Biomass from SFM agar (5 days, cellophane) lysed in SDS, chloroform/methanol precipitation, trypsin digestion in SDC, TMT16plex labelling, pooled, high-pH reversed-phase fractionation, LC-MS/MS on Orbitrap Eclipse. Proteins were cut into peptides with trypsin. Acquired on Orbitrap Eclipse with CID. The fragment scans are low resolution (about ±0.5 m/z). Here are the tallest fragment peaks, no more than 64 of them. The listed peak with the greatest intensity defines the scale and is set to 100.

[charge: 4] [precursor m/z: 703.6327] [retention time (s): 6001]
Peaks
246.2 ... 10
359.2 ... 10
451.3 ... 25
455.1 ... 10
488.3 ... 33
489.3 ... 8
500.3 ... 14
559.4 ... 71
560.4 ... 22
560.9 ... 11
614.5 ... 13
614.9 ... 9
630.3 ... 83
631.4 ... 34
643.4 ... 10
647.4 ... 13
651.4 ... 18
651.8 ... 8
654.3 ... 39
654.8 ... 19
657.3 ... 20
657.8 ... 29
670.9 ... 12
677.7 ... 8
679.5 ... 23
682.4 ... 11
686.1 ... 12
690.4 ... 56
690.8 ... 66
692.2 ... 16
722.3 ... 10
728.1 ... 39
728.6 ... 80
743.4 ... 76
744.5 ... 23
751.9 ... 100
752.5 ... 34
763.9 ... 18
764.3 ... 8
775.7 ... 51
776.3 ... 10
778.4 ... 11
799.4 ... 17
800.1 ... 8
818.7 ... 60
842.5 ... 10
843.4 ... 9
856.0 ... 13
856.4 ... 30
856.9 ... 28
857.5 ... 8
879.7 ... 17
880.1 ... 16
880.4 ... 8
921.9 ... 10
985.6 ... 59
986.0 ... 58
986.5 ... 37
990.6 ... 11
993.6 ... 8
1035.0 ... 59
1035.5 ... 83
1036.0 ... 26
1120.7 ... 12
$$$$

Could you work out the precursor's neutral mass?
2810.502 Da, from (m/z − 1.00728) × 4.

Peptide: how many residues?
It has 24 residues.

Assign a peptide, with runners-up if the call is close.
1) [TMTpro]-WAFLSPLAAHGAADEQVIAAELAR: 99%

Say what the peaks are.
- y2, 246.2
- y3, 359.2
- y4, 488.3
- y4 M+1, 489.3
- y5, 559.4
- y5 M+1, 560.4
- y6, 630.3
- y6 M+1, 631.4
- y12 2+, 643.4
- b11 2+, 728.6
- y7, 743.4
- y7 M+1, 744.5
- b12 2+, 763.9
- y15 2+, 775.7
- b13 2+, 799.4
- y8, 842.5
- b14 2+, 856.9
- b15 2+, 921.9
- b16 2+, 985.6
- b17 2+, 1035.5